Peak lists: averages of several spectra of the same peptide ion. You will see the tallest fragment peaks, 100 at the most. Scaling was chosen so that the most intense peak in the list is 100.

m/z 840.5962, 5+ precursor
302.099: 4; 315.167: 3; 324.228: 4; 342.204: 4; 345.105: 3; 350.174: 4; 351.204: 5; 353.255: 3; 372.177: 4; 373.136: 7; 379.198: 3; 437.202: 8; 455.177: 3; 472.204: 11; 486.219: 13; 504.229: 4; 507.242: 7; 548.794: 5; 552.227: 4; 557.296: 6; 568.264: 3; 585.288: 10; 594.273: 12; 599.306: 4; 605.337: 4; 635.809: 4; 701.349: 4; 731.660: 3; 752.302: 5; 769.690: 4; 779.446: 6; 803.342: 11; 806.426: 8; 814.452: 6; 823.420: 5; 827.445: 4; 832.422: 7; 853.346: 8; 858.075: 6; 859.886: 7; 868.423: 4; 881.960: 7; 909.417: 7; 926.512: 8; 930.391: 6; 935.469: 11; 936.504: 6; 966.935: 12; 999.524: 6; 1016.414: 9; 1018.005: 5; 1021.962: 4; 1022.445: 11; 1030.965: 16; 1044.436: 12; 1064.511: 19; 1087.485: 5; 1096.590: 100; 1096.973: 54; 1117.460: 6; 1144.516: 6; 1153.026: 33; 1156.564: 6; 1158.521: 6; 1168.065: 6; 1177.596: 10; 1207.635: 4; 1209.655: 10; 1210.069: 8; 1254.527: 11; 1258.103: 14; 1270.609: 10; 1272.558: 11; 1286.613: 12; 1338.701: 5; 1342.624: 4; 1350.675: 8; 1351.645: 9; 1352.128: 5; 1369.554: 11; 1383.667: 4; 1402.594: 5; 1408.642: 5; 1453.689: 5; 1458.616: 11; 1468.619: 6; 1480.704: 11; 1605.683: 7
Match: IIGATAHYVN[+0.9840]DNLDEGPIIMQDVIHVDHTYTAEDMMR [0.85]; or IIGATAHYVNDN[+0.9840]LDEGPIIMQDVIHVDHTYTAEDMMR [0.15]
Too few site-determining ions to place the modification firmly.
Elemental formula: C181H280N48O61S3 | Theoretical neutral mass: 4197.9446 Da | Bonds covered: 22 of 36 | Residues the ladder does not order: I1-Y8, N10-D11, D14-E15, P17-I18, I19-M20, A32-E33, M35-R37
Identified fragments (top candidate): 302.10 -> internal DEG, 324.23 -> internal PII, 345.11 -> internal N[+0.9840]DN, 437.20 -> y3, 472.20 -> internal NLDE, 552.23 -> y4, 635.81 -> b12^2, 752.30 -> y6, 803.34 -> y13^2, 827.45 -> b8, 853.35 -> y7, 858.08 -> y22^3, 859.89 -> y14^2, 909.42 -> y15^2, 926.51 -> b9, 966.94 -> y16^2, 1016.41 -> y8, 1021.96 -> y17-18^2, 1022.45 -> y17-17^2, 1030.97 -> y17^2, 1087.49 -> y18-18^2, 1117.46 -> y9, 1144.52 -> y19-17^2, 1153.03 -> y19^2, 1156.56 -> b11, 1254.53 -> y10, 1258.10 -> y21^2, 1270.61 -> b12, 1286.61 -> y22^2, 1342.62 -> y23-17^2, 1369.55 -> y11, 1408.64 -> y24^2, 1468.62 -> y12, 1480.70 -> b14-18, 1605.68 -> y13

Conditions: The biological material was derived from Escherichia coli. The fragmentation method was HCD.